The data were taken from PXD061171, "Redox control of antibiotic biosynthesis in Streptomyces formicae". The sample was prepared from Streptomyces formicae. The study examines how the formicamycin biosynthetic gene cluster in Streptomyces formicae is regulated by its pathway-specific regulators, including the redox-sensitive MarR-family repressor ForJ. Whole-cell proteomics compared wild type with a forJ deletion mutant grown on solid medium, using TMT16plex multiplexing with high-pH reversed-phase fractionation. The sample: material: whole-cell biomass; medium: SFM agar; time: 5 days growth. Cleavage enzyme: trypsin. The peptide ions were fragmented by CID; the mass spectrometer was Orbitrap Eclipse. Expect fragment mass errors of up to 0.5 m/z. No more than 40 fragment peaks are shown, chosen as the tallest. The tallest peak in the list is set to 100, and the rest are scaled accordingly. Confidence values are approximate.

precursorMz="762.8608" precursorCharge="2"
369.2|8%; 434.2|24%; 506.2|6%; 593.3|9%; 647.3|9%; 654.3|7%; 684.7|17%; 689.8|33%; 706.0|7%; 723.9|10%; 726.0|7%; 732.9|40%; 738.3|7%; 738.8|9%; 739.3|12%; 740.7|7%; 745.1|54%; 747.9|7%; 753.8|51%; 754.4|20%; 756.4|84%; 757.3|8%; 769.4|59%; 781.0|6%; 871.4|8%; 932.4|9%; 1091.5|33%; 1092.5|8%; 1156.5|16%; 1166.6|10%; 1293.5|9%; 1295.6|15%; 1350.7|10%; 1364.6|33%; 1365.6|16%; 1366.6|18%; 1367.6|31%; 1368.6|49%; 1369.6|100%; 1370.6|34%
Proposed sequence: [TMTpro]-EGYDYSHHGR [99%]
Molecular formula: C60[13C]7H94N18[15N]2O21 | Calculated monoisotopic mass: 1523.7078 Da | Intensity explained: 42% | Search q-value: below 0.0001 | Protein's organism: Streptomyces formicae
Ions assigned: 369.2 -> y3+ | 506.2 -> y4+ | 593.3 -> y5+ | 756.4 -> y6+ | 871.4 -> y7+ | 1091.5 -> y9+ | 434.2 -> b1+ | 654.3 -> b3+ | 769.4 -> b4+ | 932.4 -> b5+ | 1156.5 -> b7+ | 1293.5 -> b8+ | 647.3 -> b8++ | 1350.7 -> b9+ | 738.3 -> y6-H2O+ | 739.3 -> y6-NH3+ | 753.8 -> prec-H2O++ | 757.3 -> y6+ 13C | 1092.5 -> y9+ 13C